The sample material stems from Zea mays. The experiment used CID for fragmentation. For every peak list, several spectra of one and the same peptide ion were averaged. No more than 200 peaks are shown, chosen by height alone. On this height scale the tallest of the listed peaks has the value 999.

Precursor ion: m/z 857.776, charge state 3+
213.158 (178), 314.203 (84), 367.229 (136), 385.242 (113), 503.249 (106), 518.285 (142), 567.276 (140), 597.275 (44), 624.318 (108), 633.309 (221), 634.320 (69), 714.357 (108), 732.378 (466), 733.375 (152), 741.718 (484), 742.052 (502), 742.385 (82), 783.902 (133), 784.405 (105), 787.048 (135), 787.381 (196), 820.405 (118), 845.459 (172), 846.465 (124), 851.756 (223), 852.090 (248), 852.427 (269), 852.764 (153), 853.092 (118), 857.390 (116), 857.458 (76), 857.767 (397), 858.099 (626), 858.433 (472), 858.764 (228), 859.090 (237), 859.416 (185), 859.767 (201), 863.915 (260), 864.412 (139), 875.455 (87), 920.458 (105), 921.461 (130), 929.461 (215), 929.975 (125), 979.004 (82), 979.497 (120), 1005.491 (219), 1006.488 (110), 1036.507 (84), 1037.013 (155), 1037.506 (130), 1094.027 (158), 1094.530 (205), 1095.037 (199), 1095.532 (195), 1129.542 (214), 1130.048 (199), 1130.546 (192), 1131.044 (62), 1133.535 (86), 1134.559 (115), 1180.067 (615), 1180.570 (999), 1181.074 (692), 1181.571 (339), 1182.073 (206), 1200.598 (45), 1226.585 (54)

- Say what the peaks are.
  518.285 is y4; 633.309 is y5 +D; 732.378 is y6 +V; 845.459 is y7 +I; 1005.491 is y8 +C[Carbamidomethyl]; 503.249 is y8^2; 1133.535 is y9 +Q; 567.276 is y9^2; 929.461 is y15^2; 979.004 is y16^2 +V; 1036.507 is y17^2 +D; 1094.027 is y18^2 +D; 1129.542 is y19^2 +A; 1180.067 is y20^2 +T; 787.048 is y20^3; 213.158 is b2 +LV; 314.203 is b3 +T; 385.242 is b4 +A; 714.357 is b7 +DDV; 783.902 is b14^2; 863.915 is b15^2 +C[Carbamidomethyl]; 920.458 is b16^2 +I; 367.229 is b4-18; 597.275 is b6-18; 851.756 is precursor-18^3; 857.767 is precursor^3; 634.320 is y5 isotope; 733.375 is y6 isotope; 784.405 is b14^2 isotope; 787.381 is y20^3 isotope; 846.465 is y7 isotope; 852.090 is precursor-18^3 isotope; 852.427 is precursor-18^3 2nd isotope; 852.764 is precursor-18^3 3rd isotope; 858.099 is precursor^3 isotope; 858.433 is precursor^3 2nd isotope; 858.764 is precursor^3 3rd isotope; 864.412 is b15^2 isotope; 929.975 is y15^2 isotope; 979.497 is y16^2 isotope; 1006.488 is y8 isotope; 1037.013 is y17^2 isotope; 1037.506 is y17^2 2nd isotope; 1094.530 is y18^2 isotope; 1095.037 is y18^2 2nd isotope; 1095.532 is y18^2 3rd isotope; 1130.048 is y19^2 isotope; 1130.546 is y19^2 2nd isotope; 1131.044 is y19^2 3rd isotope; 1180.570 is y20^2 isotope; 1181.074 is y20^2 2nd isotope; 1181.571 is y20^2 3rd isotope

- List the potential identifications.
  LVTADDVPHLTYLQC[Carbamidomethyl]IVDETLR (0.99)